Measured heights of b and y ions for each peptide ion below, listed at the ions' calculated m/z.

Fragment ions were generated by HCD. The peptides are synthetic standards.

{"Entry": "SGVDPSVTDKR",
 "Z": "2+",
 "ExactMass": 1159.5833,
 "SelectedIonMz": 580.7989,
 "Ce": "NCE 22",
 "peak_list": {"802.442": [1.000, "y7"], "359.156": [0.792, "b4"], "401.725": [0.600, "y7²⁺"], "303.214": [0.416, "y2"], "459.238": [0.397, "y8²⁺"], "858.384": [0.294, "b9"], "917.469": [0.188, "y8"], "244.129": [0.150, "b3"], "508.772": [0.130, "y9²⁺"], "642.309": [0.062, "b7"], "519.289": [0.059, "y4"], "537.283": [0.055, "y10²⁺"], "705.389": [0.049, "y6"], "175.119": [0.045, "y1"], "145.061": [0.037, "b2"], "456.209": [0.025, "b5"], "618.357": [0.023, "y5"], "543.241": [0.020, "b6"], "986.479": [0.019, "b10"], "743.357": [0.017, "b8"]}}

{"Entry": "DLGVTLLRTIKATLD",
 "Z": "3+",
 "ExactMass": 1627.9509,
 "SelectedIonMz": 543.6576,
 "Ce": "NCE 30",
 "peak_list": {"700.927": [1.000, "y13²⁺"], "622.882": [0.271, "y11²⁺"], "229.118": [0.168, "b2"], "286.140": [0.117, "b3"], "672.417": [0.070, "y12²⁺"], "691.922": [0.051, "b13²⁺"], "247.129": [0.036, "y2"], "572.358": [0.032, "y10²⁺"], "419.214": [0.025, "y4"], "348.177": [0.024, "y3"], "134.045": [0.020, "y1"], "515.816": [0.016, "y9²⁺"], "385.208": [0.010, "b4"], "917.541": [0.010, "y8"], "761.440": [0.009, "y7"], "1030.625": [0.006, "y9"]}}

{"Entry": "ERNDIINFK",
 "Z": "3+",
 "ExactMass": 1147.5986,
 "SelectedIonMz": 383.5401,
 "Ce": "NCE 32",
 "peak_list": {"515.221": [1.000, "b4"], "294.181": [0.358, "y2"], "521.308": [0.322, "y4"], "408.224": [0.263, "y3"], "147.113": [0.260, "y1"], "628.305": [0.114, "b5"], "400.194": [0.054, "b3"], "286.151": [0.053, "b2"], "258.114": [0.022, "b4²⁺"], "261.158": [0.008, "y4²⁺"], "741.389": [0.005, "b6"]}}

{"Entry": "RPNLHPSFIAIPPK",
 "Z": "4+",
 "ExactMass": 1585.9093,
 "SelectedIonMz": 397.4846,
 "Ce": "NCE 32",
 "peak_list": {"341.218": [1.000, "y3"], "244.166": [0.590, "y2"], "618.347": [0.514, "b5"], "401.720": [0.414, "b7²⁺"], "475.254": [0.319, "b8²⁺"], "147.113": [0.287, "y1"], "309.677": [0.175, "b5²⁺"], "171.113": [0.144, "y3²⁺"], "531.796": [0.116, "b9²⁺"], "949.500": [0.096, "b8"], "481.288": [0.059, "b4"], "454.302": [0.058, "y4"], "567.314": [0.040, "b10²⁺"]}}

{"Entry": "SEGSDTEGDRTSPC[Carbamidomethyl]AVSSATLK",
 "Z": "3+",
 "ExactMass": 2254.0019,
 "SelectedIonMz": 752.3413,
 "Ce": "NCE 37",
 "peak_list": {"217.082": [1.000, "b2"], "147.113": [0.418, "y1"], "606.346": [0.403, "y6"], "260.197": [0.385, "y2"], "361.245": [0.246, "y3"], "1019.971": [0.243, "y20²⁺"], "274.103": [0.240, "b3"], "775.386": [0.184, "y15²⁺"], "519.314": [0.177, "y5"], "890.431": [0.154, "y17²⁺"], "776.451": [0.147, "y8"], "705.414": [0.130, "y7"], "1033.535": [0.128, "y10"], "517.271": [0.121, "y10²⁺"], "936.482": [0.107, "y9"], "361.135": [0.100, "b4"], "432.282": [0.093, "y4"], "839.907": [0.080, "y16²⁺"], "689.361": [0.074, "y13²⁺"], "947.944": [0.065, "y18²⁺"], "991.460": [0.055, "y19²⁺"]}}

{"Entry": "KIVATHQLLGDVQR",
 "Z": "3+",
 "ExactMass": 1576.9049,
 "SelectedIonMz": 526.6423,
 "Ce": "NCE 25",
 "peak_list": {"668.870": [1.000, "y12²⁺"], "725.412": [0.701, "y13²⁺"], "574.294": [0.583, "y5"], "687.378": [0.495, "y6"], "389.732": [0.440, "b7²⁺"], "446.274": [0.417, "b8²⁺"], "800.462": [0.319, "y7"], "502.816": [0.281, "b9²⁺"], "619.336": [0.208, "y11²⁺"], "650.398": [0.186, "b6"], "402.246": [0.129, "y3"], "583.817": [0.088, "y10²⁺"], "588.840": [0.085, "b11²⁺"], "533.294": [0.084, "y9²⁺"], "242.186": [0.082, "b2"], "928.521": [0.077, "y8"], "517.273": [0.049, "y4"], "464.764": [0.046, "y8²⁺"], "175.119": [0.038, "y1"], "325.703": [0.036, "b6²⁺"], "531.327": [0.035, "b10²⁺"], "344.193": [0.033, "y6²⁺"], "778.457": [0.032, "b7"], "341.255": [0.030, "b3"], "513.340": [0.024, "b5"], "303.178": [0.021, "y2"], "891.541": [0.010, "b8"], "1065.580": [0.010, "y9"], "638.375": [0.010, "b12²⁺"]}}

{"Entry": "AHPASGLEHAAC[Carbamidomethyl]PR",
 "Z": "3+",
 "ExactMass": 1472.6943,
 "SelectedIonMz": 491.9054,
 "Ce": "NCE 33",
 "peak_list": {"633.306": [1.000, "y12²⁺"], "209.103": [0.864, "b2"], "574.277": [0.254, "y5"], "549.261": [0.224, "y10²⁺"], "711.336": [0.160, "y6"], "584.780": [0.160, "y11²⁺"], "503.239": [0.154, "y4"], "175.119": [0.118, "y1"], "486.238": [0.097, "b10²⁺"], "840.378": [0.095, "y7"], "272.172": [0.089, "y2"], "356.171": [0.084, "y6²⁺"], "505.745": [0.076, "y9²⁺"], "1097.516": [0.045, "y10"], "464.225": [0.043, "b5"], "477.235": [0.043, "y8²⁺"], "763.373": [0.041, "b8"], "432.202": [0.036, "y3"], "1010.484": [0.028, "y9"]}}

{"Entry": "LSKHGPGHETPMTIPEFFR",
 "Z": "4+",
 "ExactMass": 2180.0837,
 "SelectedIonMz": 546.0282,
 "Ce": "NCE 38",
 "peak_list": {"695.351": [1.000, "y5"], "469.256": [0.418, "y3"], "175.119": [0.379, "y1"], "348.179": [0.374, "y5²⁺"], "598.298": [0.331, "y4"], "522.765": [0.212, "b10²⁺"], "201.123": [0.133, "b2"], "1044.522": [0.077, "b10"], "687.335": [0.075, "b13²⁺"], "636.811": [0.073, "b12²⁺"], "571.291": [0.067, "b11²⁺"], "322.187": [0.066, "y2"], "943.474": [0.035, "b9"], "472.241": [0.034, "b9²⁺"], "814.432": [0.033, "b8"]}}

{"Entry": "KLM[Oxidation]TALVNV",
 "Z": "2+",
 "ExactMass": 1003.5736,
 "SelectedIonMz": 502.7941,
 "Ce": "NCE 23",
 "peak_list": {"773.459": [1.000, "b7"], "674.391": [0.948, "b6"], "232.129": [0.703, "y2"], "887.502": [0.348, "b8"], "118.086": [0.170, "y1"], "561.307": [0.153, "b5"], "387.233": [0.139, "b7²⁺"], "331.198": [0.077, "y3"], "444.255": [0.063, "b8²⁺"], "337.699": [0.060, "b6²⁺"], "389.222": [0.054, "b3"], "281.157": [0.023, "b5²⁺"], "490.269": [0.021, "b4"], "616.366": [0.008, "y6"], "242.186": [0.007, "b2"], "515.319": [0.005, "y5"]}}

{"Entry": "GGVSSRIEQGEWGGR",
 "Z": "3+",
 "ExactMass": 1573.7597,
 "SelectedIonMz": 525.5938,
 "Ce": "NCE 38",
 "peak_list": {"681.331": [1.000, "y12²⁺"], "475.241": [0.395, "y4"], "661.305": [0.224, "y6"], "637.815": [0.198, "y11²⁺"], "289.162": [0.197, "y3"], "672.321": [0.131, "b13²⁺"], "918.406": [0.121, "y8"], "175.119": [0.118, "y1"], "789.364": [0.113, "y7"], "730.866": [0.103, "y13²⁺"], "1031.490": [0.080, "y9"], "786.410": [0.066, "b8"], "544.284": [0.061, "b6"], "604.284": [0.046, "y5"], "214.119": [0.038, "b3"], "115.050": [0.035, "b2"], "1100.533": [0.035, "b11"], "594.299": [0.031, "y10²⁺"], "232.140": [0.018, "y2"], "971.490": [0.014, "b10"], "759.376": [0.013, "y14²⁺"]}}

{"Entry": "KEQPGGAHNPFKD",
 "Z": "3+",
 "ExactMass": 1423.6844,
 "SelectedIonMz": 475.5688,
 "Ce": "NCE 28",
 "peak_list": {"460.223": [1.000, "b9²⁺"], "582.283": [0.700, "b11²⁺"], "520.251": [0.663, "y10²⁺"], "506.261": [0.507, "y4"], "403.201": [0.448, "b8²⁺"], "508.749": [0.362, "b10²⁺"], "262.140": [0.274, "y2"], "620.304": [0.240, "y5"], "379.185": [0.218, "y6²⁺"], "648.802": [0.207, "y12²⁺"], "668.336": [0.197, "b7"], "134.045": [0.167, "y1"], "386.203": [0.121, "b3"], "1039.496": [0.107, "y10"], "646.331": [0.088, "b12²⁺"], "584.281": [0.072, "y11²⁺"], "919.438": [0.062, "b9"], "805.395": [0.053, "b8"], "471.725": [0.049, "y9²⁺"], "409.208": [0.049, "y3"], "597.299": [0.048, "b6"], "757.363": [0.047, "y6"], "258.145": [0.042, "b2"], "443.214": [0.032, "y8²⁺"], "942.443": [0.024, "y9"], "414.704": [0.023, "y7²⁺"], "310.656": [0.022, "y5²⁺"], "885.421": [0.021, "y8"], "270.642": [0.017, "b5²⁺"], "540.278": [0.017, "b5"], "253.634": [0.016, "y4²⁺"], "299.153": [0.011, "b6²⁺"]}}